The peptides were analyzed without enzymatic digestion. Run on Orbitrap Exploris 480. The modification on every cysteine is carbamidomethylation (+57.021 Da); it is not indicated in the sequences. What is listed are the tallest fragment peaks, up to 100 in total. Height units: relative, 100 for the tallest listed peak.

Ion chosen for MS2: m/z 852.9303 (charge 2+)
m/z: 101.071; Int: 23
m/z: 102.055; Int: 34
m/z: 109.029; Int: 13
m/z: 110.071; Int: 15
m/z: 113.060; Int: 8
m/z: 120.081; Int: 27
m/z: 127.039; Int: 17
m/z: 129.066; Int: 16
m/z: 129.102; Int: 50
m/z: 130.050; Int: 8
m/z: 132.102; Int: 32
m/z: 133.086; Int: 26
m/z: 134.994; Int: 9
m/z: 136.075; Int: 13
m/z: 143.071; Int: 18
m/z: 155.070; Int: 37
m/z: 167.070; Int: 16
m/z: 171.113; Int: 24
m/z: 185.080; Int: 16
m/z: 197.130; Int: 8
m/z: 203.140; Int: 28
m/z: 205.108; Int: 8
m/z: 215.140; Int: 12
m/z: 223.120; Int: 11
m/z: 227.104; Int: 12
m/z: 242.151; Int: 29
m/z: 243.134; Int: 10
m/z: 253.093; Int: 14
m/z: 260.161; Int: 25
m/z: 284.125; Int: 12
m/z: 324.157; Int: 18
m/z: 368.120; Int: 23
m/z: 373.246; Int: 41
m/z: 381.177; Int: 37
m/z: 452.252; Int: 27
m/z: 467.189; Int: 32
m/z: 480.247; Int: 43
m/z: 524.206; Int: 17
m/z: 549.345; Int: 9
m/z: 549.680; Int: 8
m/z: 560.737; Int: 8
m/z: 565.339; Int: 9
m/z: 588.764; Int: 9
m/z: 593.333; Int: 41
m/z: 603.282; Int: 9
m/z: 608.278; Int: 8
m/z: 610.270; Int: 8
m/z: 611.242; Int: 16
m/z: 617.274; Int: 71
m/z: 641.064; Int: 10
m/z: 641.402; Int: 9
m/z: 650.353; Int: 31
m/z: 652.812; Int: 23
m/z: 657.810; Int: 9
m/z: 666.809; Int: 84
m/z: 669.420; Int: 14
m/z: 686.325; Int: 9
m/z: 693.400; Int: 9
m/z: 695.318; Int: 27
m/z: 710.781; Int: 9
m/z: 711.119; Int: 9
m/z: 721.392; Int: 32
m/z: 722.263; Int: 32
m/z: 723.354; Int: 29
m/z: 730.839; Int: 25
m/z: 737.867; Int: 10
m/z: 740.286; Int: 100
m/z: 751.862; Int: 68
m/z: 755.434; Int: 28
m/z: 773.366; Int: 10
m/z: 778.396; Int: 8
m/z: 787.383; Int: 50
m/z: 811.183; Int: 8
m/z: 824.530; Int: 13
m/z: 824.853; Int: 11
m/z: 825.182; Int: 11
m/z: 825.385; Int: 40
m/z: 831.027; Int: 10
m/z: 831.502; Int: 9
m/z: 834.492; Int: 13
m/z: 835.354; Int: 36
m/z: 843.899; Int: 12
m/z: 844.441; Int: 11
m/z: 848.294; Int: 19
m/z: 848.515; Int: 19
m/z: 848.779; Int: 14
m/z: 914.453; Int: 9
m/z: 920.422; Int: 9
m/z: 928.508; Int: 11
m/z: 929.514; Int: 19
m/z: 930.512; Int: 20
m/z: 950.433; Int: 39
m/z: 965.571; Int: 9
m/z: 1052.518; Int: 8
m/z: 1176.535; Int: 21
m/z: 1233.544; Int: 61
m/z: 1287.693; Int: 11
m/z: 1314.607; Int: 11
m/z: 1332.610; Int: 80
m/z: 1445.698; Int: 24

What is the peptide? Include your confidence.
  DHDVGSELPPEGVLGAL (98%)

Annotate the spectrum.
132.102: y1 +L, 203.140: y2 +A, 260.161: y3 +G, 373.246: y4 +L, 755.434: y8, 965.571: y10 +LP, 253.093: b2 +DH, 368.120: b3 +D, 467.189: b4 +V, 524.206: b5 +G, 611.242: b6 +S, 740.286: b7 +E, 950.433: b9 +LP, 588.764: b11^2 +PE, 1233.544: b12 +G, 617.274: b12^2, 1332.610: b13 +V, 666.809: b13^2, 1445.698: b14 +L, 723.354: b14^2, 751.862: b15^2 +G, 787.383: b16^2 +A, 242.151: y3-H2O, 835.354: b8-H2O, 1314.607: b13-H2O, 657.810: b13-H2O^2, 101.071: int(GA-CO), 129.066: int(GA), 171.113: int(LG), 215.140: int(EL-CO), 227.104: int(PE), 243.134: int(EL), 284.125: int(PEG), 324.157: int(PPE), 381.177: int(PPEG), 480.247: int(PPEGV), 593.333: int(PPEGVL), 102.055: imm. E, 110.071: imm. H

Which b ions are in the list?
b2, b3, b4, b5, b6, b7, b9, b11, b12, b13, b14, b15 and b16.

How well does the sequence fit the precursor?
theoretical_mz=852.9256; error=+5.5 ppm.

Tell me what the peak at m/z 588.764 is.
Assignment for m/z 588.764: b11^2, i.e. the first 11 residues (DHDVGSELPPE), charge 2+.

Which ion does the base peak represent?
Peak at m/z 740.286, assigned b7: the first 7 residues (DHDVGSE), charge 1+.